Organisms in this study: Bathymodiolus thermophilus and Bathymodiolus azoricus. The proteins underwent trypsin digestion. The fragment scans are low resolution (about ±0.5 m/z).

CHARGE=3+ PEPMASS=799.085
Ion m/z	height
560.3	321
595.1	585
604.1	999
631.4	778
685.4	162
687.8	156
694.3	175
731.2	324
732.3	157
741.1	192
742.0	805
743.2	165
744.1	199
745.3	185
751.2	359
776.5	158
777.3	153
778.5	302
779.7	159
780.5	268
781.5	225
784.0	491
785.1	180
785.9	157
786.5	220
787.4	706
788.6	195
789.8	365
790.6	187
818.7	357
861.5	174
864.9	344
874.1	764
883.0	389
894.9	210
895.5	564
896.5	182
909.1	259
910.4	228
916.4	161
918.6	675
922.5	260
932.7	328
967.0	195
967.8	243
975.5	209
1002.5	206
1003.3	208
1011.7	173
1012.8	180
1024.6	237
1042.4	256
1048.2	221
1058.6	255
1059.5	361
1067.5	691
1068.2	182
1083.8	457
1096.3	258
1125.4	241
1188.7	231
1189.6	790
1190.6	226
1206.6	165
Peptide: SVIDVDLGDKFPTITYANALDK [very high, 99%]
Intensity explained: 36%
Precursor neutral mass: 2394.233 Da
Interpreted peaks:
y11++	604.1
b11	1189.6
y6	631.4
b20++	1067.5
b17++	918.6
y8	895.5
b16++	883.0
b14++	751.2
y5	560.3
b10	1042.4
b21++	1125.4
b10-H2O	1024.6
b11 M+1	1190.6
b18++	975.5
y8 M+1	896.5
b13++	694.3
y11	1206.6